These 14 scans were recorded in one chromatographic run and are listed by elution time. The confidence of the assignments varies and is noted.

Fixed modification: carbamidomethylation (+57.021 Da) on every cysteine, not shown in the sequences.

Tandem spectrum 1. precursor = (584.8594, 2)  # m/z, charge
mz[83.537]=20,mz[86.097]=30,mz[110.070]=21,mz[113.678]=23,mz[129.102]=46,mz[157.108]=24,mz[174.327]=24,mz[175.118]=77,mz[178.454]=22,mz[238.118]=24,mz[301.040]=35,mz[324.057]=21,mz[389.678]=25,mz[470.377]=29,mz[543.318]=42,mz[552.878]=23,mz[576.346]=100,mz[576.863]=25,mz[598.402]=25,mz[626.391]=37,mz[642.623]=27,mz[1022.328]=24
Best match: RGTVVIPASLR
Probability correct: 60%
Assignments:
86.097	imm. L/I
157.108	y1-H2O
175.118	y1
543.318	y5
576.346	precursor-NH3 2+
598.402	a6
626.391	b6

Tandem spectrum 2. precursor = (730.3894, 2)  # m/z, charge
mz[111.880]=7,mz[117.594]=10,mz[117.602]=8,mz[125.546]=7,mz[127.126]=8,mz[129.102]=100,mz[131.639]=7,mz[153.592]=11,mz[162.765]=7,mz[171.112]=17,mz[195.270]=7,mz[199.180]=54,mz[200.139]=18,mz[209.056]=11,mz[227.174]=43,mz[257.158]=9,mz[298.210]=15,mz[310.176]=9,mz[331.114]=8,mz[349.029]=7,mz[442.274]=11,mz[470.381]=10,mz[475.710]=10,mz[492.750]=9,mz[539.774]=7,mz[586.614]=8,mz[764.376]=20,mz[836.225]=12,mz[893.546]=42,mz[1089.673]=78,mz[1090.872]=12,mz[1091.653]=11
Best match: LIAVGQNPDEIYK
Probability correct: 90%
Assignments:
129.102	y1-H2O
199.180	a2
227.174	b2
298.210	b3
310.176	y2
764.376	y6

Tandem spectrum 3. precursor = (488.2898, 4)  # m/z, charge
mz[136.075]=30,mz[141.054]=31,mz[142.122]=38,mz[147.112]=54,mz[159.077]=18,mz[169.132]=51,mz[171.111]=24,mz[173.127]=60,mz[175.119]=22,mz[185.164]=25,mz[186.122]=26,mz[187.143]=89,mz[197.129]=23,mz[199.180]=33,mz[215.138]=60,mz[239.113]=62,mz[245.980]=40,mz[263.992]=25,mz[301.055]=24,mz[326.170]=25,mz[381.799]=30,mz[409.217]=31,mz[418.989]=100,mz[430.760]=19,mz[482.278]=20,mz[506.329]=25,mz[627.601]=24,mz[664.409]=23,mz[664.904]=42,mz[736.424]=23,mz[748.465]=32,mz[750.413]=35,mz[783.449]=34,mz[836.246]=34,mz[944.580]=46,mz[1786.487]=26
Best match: ITGITHPTGKPVEILFVK
Probability correct: 90%
Assignments:
147.112	y1
187.143	a2
197.129	y3 2+
215.138	b2
326.170	internal-PVE
409.217	internal-GITH
482.278	b14 3+
506.329	y4
664.409	y12 2+
748.465	y6
783.449	y14 2+
944.580	y8

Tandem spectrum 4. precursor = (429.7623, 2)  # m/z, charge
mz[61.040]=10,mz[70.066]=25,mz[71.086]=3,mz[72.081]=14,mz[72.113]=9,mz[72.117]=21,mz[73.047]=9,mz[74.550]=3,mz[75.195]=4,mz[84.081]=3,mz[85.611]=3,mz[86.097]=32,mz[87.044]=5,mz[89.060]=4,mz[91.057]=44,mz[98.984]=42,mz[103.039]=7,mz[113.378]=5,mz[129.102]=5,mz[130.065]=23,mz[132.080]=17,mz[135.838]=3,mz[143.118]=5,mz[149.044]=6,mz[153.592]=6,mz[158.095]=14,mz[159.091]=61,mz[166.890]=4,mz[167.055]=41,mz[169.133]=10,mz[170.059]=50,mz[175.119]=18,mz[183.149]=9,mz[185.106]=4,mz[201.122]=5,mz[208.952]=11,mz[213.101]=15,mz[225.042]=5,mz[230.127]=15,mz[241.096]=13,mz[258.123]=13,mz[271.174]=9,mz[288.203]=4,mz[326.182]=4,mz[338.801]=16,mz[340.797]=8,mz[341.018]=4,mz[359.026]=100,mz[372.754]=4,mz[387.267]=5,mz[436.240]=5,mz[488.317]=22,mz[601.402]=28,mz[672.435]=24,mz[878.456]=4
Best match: WALTVIR
Probability correct: 99%
Assignments:
72.081	imm. V
86.097	imm. L/I
159.091	imm. W
175.119	y1
230.127	a2
258.123	b2
271.174	y2-NH3
288.203	y2
387.267	y3
488.317	y4
601.402	y5
672.435	y6

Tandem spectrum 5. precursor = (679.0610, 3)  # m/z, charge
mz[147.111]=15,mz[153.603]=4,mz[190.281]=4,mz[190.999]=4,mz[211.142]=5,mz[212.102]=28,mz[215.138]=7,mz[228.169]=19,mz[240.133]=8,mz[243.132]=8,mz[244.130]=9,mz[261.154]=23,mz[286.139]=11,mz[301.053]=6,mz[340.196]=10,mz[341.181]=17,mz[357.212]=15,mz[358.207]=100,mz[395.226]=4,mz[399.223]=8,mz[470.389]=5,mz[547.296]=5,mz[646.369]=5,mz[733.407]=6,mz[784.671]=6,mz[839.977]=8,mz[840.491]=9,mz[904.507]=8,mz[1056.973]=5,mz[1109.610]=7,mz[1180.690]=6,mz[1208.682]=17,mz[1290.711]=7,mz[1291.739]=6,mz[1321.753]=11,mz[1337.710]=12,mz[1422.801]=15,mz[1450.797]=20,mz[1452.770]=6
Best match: VKELVAQPIRDAIMIPNK
Probability correct: 90%
Assignments:
147.111	y1
211.142	b2-NH3
212.102	internal-PN
215.138	internal-EL-CO
228.169	b2
243.132	internal-EL
244.130	y2-NH3
261.154	y2
340.196	y3-H2O
341.181	y3-NH3
357.212	b3
358.207	y3
839.977	y15 2+
904.507	y16 2+

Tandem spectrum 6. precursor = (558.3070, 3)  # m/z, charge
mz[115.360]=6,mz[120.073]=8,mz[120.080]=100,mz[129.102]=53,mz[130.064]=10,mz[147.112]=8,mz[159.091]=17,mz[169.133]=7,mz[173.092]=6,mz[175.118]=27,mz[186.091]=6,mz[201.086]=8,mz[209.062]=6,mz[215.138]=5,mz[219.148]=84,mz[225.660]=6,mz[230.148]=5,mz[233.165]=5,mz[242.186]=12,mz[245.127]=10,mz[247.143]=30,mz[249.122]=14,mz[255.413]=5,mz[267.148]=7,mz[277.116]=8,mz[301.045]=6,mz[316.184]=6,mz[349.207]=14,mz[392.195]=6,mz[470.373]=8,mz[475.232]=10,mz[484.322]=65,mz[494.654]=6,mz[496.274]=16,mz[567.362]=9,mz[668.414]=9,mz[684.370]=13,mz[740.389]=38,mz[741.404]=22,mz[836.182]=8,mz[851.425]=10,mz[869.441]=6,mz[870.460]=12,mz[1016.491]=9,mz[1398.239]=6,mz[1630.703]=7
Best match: LKIEWAEATM[+15.9949]PVLR
Probability correct: 90%
Assignments:
159.091	imm. W
169.133	b3-H2O 2+
175.118	y1
242.186	b2
316.184	y5 2+
484.322	b4
567.362	y5-CH4SO
870.460	b7

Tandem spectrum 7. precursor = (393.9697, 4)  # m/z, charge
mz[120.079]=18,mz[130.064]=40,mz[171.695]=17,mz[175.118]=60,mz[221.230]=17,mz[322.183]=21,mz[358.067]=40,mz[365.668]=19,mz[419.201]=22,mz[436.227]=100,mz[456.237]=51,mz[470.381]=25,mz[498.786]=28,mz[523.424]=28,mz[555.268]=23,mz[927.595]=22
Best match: RPWDKIDIINFR
Probability correct: 60%
Alternative assignments: RPWDKLDIINFR, 30%
Leucine and isoleucine cannot be told apart here.
Assignments, taking the likeliest candidate:
120.079	imm. F
175.118	y1
322.183	y2
419.201	y3-NH3
436.227	y3
456.237	b7 2+
555.268	b4

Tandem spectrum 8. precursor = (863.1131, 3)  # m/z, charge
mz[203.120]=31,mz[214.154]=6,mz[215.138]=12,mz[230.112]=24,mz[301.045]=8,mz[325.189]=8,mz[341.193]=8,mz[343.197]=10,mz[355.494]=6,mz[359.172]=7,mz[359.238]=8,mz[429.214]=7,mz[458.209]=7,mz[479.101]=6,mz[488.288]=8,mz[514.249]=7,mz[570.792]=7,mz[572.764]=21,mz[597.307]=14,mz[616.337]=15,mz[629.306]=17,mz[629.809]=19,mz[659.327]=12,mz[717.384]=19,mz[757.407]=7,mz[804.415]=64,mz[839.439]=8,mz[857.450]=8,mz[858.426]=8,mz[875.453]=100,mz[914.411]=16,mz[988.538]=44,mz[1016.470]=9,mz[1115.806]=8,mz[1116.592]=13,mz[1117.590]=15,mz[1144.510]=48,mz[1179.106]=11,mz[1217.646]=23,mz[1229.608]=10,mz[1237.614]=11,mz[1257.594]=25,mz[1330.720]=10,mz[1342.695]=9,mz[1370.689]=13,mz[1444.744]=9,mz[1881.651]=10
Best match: MVSQGRPCVEILTQLASTQEALR
Probability correct: 99%
Assignments:
203.120	a2
215.138	internal-LT
230.112	internal-TQ
343.197	internal-LTQ
359.238	y3
488.288	y4
572.764	b10 2+
616.337	y5
629.306	b11 2+
629.809	b11 2+ isotope
659.327	b6
717.384	y6
804.415	y7
857.450	precursor-NH3 3+
858.426	y8-NH3
875.453	y8
988.538	y9
1116.592	y10
1117.590	y10 isotope
1144.510	b10
1179.106	y21 2+
1217.646	y11
1229.608	a11
1257.594	b11
1330.720	y12
1342.695	a12
1370.689	b12

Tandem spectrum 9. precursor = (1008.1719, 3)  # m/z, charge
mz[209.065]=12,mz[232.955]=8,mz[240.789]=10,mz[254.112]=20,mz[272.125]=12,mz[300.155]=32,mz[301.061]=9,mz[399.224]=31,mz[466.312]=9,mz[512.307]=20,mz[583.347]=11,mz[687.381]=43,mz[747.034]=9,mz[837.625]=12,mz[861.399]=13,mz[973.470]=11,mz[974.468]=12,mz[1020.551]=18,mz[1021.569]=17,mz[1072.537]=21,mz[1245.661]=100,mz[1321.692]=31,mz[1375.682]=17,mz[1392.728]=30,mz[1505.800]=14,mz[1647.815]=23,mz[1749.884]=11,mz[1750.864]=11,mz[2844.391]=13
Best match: MENTRVEIVTTTPSSMPQGYVIQVWR
Probability correct: 60%
Assignments:
300.155	internal-TTP
973.470	b8
974.468	b8 isotope
1020.551	y8
1072.537	b9
1245.661	y10
1375.682	b12
1647.815	y14

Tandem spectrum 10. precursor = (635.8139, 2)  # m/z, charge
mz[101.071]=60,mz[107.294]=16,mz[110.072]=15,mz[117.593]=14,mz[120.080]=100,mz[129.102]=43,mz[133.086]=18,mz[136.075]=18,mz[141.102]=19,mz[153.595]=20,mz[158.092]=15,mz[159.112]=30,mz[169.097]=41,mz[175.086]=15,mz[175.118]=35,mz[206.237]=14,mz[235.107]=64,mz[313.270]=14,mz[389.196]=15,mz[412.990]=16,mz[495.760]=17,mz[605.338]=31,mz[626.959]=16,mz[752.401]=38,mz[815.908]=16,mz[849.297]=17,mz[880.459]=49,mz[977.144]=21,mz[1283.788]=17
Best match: DFQQFMSLVR
Probability correct: 90%
Assignments:
101.071	imm. Q
120.080	imm. F
158.092	y1-NH3
175.118	y1
235.107	a2
495.760	y8-H2O 2+
605.338	y5
752.401	y6
880.459	y7

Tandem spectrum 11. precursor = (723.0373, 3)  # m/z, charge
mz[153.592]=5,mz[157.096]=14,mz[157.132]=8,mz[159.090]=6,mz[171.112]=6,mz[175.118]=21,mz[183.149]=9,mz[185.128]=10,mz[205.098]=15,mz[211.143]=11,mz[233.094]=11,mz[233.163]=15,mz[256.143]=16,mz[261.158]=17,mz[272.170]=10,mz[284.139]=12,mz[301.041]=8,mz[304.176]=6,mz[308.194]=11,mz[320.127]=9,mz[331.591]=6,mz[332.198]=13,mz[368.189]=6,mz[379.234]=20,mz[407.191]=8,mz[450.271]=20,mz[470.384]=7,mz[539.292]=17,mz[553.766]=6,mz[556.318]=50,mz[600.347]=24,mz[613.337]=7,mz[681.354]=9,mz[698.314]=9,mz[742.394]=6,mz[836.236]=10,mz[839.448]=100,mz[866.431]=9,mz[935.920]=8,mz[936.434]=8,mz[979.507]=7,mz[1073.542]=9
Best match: TMSPDALPPLAAYPWPGNIR
Probability correct: 90%
Assignments:
157.132	internal-AL-CO
159.090	imm. W
175.118	y1
183.149	internal-LP-CO
185.128	internal-AL
205.098	a2
211.143	internal-LP
233.094	b2
256.143	internal-PW-CO
284.139	internal-PW
308.194	internal-LPP
320.127	b3
379.234	internal-ALPP
450.271	internal-PPLAA
539.292	y5-NH3
556.318	y5
698.314	b7-H2O
742.394	y6
839.448	y7
1073.542	y9

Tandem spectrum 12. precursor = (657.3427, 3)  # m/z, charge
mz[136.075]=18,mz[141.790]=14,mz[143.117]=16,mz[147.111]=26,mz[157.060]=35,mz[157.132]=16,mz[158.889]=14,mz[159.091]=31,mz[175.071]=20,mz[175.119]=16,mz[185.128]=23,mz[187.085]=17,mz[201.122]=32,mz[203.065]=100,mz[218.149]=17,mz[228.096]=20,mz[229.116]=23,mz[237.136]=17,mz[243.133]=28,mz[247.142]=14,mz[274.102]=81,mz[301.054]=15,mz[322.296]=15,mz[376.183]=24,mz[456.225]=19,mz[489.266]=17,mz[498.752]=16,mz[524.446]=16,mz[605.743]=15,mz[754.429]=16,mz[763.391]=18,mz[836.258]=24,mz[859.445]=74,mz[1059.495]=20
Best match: SDALEVFLVHPGGPFWAK
Probability correct: 90%
Assignments:
147.111	y1
157.132	internal-AL-CO
159.091	imm. W
175.071	a2
185.128	internal-AL
201.122	y2-NH3
203.065	b2
218.149	y2
229.116	internal-EV
243.133	internal-LE
247.142	internal-VF
274.102	b3
376.183	internal-EVF
489.266	internal-LEVF
498.752	y9 2+
859.445	y8

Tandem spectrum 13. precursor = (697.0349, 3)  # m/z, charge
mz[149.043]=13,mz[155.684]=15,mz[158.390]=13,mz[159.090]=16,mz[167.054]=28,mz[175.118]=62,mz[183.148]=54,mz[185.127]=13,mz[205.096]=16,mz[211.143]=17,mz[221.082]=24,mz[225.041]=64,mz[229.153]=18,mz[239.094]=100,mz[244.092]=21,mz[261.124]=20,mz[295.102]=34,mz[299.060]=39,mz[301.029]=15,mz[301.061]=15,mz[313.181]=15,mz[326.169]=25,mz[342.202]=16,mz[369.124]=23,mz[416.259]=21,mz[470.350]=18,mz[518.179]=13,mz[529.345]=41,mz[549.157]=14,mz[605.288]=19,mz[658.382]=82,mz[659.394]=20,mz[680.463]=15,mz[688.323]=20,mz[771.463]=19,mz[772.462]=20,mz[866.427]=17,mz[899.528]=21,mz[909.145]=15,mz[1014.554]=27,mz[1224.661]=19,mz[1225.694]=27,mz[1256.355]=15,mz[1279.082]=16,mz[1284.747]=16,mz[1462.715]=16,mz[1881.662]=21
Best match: SGFEALM[+15.9949]LPLDQLELLQR
Probability correct: 90%
Assignments:
175.118	y1
326.169	internal-PLD
416.259	y3
529.345	y4
605.288	b6
658.382	y5
688.323	b7-CH4SO
771.463	y6
899.528	y7
1014.554	y8

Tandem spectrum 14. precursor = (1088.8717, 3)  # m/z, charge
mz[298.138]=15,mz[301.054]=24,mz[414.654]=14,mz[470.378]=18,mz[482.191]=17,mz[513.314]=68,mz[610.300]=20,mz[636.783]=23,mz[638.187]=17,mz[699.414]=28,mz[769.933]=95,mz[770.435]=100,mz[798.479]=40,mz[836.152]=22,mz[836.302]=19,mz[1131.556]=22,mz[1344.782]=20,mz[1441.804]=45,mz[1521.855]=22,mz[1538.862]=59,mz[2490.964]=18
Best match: AEGVDICFEPTAAAMYPPGFQTIVSVPGIAR
Probability correct: 60%
Assignments:
513.314	y5
699.414	y7
769.933	y15 2+
770.435	y15 2+ isotope
798.479	y8
1441.804	y14
1521.855	y15-NH3
1538.862	y15

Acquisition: The sample material stems from Nitrospira moscoviensis. Sample conditions: run type: fraction series; strain: M-1; genome: NZ_CP011801.1; material: cells; medium: NOB mineral salts medium with nitrite; setting: membrane bioreactor, steady state; extract: soluble protein fraction, high pH reversed-phase fractionated; fraction: high pH fraction 7. The digestion used trypsin. MS used: Q Exactive.